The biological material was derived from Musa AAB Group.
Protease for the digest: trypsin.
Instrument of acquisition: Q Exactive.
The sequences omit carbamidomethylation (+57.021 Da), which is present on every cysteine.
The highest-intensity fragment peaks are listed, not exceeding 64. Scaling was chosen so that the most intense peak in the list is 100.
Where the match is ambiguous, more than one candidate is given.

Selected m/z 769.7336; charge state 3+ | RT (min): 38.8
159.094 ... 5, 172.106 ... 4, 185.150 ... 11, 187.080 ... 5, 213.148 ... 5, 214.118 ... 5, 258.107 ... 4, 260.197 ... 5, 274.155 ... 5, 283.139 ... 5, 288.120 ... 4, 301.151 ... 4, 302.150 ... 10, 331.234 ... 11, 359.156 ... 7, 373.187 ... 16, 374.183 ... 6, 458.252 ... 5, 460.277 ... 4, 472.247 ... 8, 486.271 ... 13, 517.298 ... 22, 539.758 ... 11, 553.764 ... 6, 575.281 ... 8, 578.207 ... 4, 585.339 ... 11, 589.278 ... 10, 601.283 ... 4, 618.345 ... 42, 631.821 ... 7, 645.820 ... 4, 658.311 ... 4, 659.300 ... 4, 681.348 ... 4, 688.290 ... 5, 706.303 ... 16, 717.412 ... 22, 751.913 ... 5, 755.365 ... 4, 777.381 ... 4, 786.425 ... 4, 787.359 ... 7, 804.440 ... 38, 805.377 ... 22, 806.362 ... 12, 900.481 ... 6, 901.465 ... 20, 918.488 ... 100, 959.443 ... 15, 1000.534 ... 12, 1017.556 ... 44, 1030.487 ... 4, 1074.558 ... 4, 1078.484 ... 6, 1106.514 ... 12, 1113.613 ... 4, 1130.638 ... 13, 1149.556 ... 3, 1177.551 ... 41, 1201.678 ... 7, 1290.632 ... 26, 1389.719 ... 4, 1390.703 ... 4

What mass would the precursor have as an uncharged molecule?
Computed: 2306.179 Da. Method: (m/z − 1.00728) × 3.

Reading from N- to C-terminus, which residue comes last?
Lysine, written K.

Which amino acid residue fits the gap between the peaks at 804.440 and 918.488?
That is a gap of 114.048, so it matches asparagine (N) (residue mass 114.043).

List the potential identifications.
VKDEEGFPGFALVNSVTGEAIK
Assignment confidence: 99%
Runners-up: -

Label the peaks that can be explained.
214.118 internal VN | 258.107 internal GEA | 260.197 y2 | 283.139 internal VNS-H2O | 288.120 internal TGE | 301.151 internal VNS | 302.150 internal GFP | 331.234 y3 | 359.156 internal TGEA | 373.187 internal PGFA | 460.277 y4 | 486.271 internal PGFAL | 517.298 y5 | 553.764 b10(2+) | 585.339 internal PGFALV | 589.278 b11(2+) | 601.283 b5 | 618.345 y6 | 645.820 b12(2+) | 658.311 b6 | 717.412 y7 | 751.913 y15(2+) | 777.381 a7 | 787.359 b7-H2O | 804.440 y8 | 805.377 b7 | 900.481 y9-H2O | 901.465 y9-NH3 | 918.488 y9 | 959.443 b9 | 1000.534 y10-NH3 | 1017.556 y10 | 1106.514 b10 | 1113.613 y11-NH3 | 1130.638 y11 | 1149.556 a11 | 1177.551 b11 | 1201.678 y12 | 1290.632 b12 | 1389.719 b13

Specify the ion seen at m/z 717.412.
The annotation at m/z 717.412 is y7, which stands for the last 7 residues (VTGEAIK), charge 1+.

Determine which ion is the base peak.
For m/z 918.488, the assignment is y9: the last 9 residues (NSVTGEAIK), charge 1+.

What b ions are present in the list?
b5, b6, b7, b9, b10, b11, b12 and b13.

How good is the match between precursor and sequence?
The error is -0.2 ppm, given a calculated m/z of 769.7338.